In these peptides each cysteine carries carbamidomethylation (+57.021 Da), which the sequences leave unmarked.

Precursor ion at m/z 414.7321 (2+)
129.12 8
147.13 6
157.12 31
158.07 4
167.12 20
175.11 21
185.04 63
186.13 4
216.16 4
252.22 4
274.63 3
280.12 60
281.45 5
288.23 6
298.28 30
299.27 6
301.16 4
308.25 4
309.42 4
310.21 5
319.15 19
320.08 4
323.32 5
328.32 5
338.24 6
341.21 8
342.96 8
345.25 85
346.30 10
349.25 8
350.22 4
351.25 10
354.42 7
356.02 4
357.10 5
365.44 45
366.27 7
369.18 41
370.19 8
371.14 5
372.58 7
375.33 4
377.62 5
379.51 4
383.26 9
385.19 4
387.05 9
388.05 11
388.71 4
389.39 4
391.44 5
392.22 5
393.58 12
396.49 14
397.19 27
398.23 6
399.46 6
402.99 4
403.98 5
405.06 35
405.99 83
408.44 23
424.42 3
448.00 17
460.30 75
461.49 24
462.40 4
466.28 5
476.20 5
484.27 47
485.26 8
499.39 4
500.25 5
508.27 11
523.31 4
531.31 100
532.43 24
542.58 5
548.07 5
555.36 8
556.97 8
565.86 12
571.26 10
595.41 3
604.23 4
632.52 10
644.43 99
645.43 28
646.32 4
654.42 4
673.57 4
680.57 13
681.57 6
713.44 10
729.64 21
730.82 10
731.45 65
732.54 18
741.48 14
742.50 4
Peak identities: y1+ 175.11; y2+ 288.23; y3+ 345.25; y4+ 460.30; y5+ 531.31; y6+ 644.43; y7+ 731.45; b2+ 185.04; b3+ 298.28; b4+ 369.18; b5+ 484.27; b7+ 654.42; y7-H2O+ 713.44; b2-H2O+ 167.12; b3-H2O+ 280.12; b4-H2O+ 351.25; b5-H2O+ 466.28; b6-H2O+ 523.31; a2+ 157.12; p-H2O++ 405.99; b4+ isotope 370.19; y4+ isotope 461.49; b5+ isotope 485.26; y5+ isotope 532.43; y6+ isotope 645.43; y7+ isotope 732.54
Matches: {"PSLAN(+0.98)GLR": 0.99}
Chemical formula: C35H61N11O12 | Theoretical neutral mass: 827.4501 Da | Precursor mass error: -0.6 ppm | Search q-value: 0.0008 | Protein: Large ribosomal subunit protein bL21m (Tb07.5F10.440, Q57UP4) | Residues: 2-9 | Protein's organism: Trypanosoma brucei | Measured neutral mass: 827.450 Da

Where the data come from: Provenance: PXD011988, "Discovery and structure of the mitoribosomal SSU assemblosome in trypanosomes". The material is from Trypanosoma brucei brucei TREU927. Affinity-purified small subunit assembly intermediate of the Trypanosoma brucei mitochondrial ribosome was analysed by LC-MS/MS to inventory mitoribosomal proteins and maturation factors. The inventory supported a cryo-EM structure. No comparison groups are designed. The digesting enzyme was trypsin. Instrument used: LTQ Orbitrap Elite. MS2 resolution: low (0.5 m/z tolerance).